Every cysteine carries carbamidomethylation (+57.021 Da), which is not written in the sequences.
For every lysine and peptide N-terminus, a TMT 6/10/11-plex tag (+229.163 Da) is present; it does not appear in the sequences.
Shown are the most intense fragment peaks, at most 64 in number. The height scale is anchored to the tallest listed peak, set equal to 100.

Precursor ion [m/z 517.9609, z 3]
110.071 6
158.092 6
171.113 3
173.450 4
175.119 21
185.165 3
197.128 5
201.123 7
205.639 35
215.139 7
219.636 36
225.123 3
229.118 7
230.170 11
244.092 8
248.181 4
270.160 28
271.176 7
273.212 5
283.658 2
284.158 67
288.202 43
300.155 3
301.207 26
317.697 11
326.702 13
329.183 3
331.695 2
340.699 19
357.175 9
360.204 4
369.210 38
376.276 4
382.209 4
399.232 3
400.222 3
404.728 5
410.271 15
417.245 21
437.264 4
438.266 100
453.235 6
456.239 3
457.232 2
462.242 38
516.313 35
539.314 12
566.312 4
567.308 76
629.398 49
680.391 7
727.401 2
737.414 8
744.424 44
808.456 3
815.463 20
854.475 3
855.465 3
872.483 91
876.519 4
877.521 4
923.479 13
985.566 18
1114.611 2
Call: AHELGADLVEIR (0.99)
PTMs: only the fixed ones
Chemical formula: C65[13C]4H115N18[15N]O21
Calculated mass: 1550.8619 Da
Precursor mass error: -0.7 ppm
Explained intensity: 86%
Backbone bonds with an ion: 11 of 11
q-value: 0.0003
Precursor neutral mass: 1550.861 Da
Fragment matches:
  110.071 Imm-H
  158.092 y1-NH3
  171.113 int(LG)
  175.119 y1
  201.123 int(DL-CO)
  219.636 b2^2
  229.118 int(DL)
  230.170 whole tag
  244.092 int(GAD)
  271.176 y2-NH3
  273.212 a1
  284.158 b3^2
  288.202 y2
  300.155 int(ELG)
  301.207 b1
  331.695 b4-H2O^2
  340.699 b4^2
  357.175 int(LGAD)
  360.204 b5-H2O^2
  369.210 b5^2
  399.232 y3-H2O
  400.222 y3-NH3
  404.728 b6^2
  410.271 a2
  417.245 y3
  438.266 b2
  453.235 b7-H2O^2
  457.232 int(DLVE)
  462.242 b7^2
  516.313 y4
  539.314 a3
  567.308 b3
  629.398 y5
  680.391 b4
  727.401 y6-NH3
  737.414 b5
  744.424 y6
  808.456 b6
  815.463 y7
  854.475 y8-H2O
  872.483 y8
  923.479 b7
  985.566 y9
  1114.611 y10

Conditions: Species of origin: Arabidopsis thaliana. The enzyme used for digestion was trypsin. Instrument: Q Exactive (fragmentation by HCD).